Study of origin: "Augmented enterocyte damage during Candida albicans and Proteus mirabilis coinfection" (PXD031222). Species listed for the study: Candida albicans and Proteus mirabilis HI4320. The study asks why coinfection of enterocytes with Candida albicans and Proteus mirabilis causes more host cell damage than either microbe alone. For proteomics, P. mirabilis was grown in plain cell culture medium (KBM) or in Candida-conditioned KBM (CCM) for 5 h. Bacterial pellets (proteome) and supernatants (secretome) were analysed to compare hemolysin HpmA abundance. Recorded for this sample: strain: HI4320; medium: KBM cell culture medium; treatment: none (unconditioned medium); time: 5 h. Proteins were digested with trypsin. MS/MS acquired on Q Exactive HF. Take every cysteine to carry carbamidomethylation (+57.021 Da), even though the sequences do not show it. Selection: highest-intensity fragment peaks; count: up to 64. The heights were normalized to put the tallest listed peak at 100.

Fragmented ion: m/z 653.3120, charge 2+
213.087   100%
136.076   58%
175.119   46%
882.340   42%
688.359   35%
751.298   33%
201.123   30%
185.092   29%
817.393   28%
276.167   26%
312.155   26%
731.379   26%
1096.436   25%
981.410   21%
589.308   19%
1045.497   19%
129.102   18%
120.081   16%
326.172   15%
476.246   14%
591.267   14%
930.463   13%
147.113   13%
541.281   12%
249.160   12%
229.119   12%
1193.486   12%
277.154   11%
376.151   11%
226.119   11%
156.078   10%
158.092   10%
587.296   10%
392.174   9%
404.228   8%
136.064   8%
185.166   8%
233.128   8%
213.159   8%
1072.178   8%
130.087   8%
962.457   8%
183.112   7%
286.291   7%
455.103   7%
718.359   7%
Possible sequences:
1. YPDIEFHQTR, 99%
Elemental formula: C59H84N16O18; Calculated monoisotopic mass: 1304.6149 Da; Mass error: -4.2 ppm; Neutral mass: 1304.609 Da
Fragment ions:
120.081	immonium F
136.076	immonium Y
158.092	y1-NH3
175.119	y1
233.128	a2
276.167	y2
326.172	internal-PDI
376.151	b3
404.228	y3
541.281	y4
688.359	y5
817.393	y6
930.463	y7
1045.497	y8